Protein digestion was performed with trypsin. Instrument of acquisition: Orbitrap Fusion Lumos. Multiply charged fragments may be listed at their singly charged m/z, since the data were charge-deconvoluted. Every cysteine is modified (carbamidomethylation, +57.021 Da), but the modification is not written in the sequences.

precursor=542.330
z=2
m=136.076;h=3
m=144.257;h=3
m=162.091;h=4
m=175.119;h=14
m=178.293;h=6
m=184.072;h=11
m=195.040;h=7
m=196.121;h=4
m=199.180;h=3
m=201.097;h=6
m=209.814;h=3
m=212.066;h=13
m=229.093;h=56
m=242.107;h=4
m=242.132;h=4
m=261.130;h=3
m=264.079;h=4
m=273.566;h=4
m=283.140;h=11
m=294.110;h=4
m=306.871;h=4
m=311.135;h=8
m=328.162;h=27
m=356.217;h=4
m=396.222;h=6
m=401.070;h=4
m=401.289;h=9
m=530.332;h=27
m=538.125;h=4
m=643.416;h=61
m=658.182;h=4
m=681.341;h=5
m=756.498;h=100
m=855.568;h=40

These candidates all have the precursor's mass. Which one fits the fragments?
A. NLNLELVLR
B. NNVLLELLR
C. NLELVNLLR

Answer: B (NNVLLELLR).

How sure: 0.99
Peak annotations: y1+ 175.119, a2+ 201.097, b2-NH3+ 212.066, b2+ 229.093, b3-NH3+ 311.135, b3+ 328.162, LLE internal 356.217, y3+ 401.289, y4+ 530.332, y5+ 643.416, y6+ 756.498, y7+ 855.568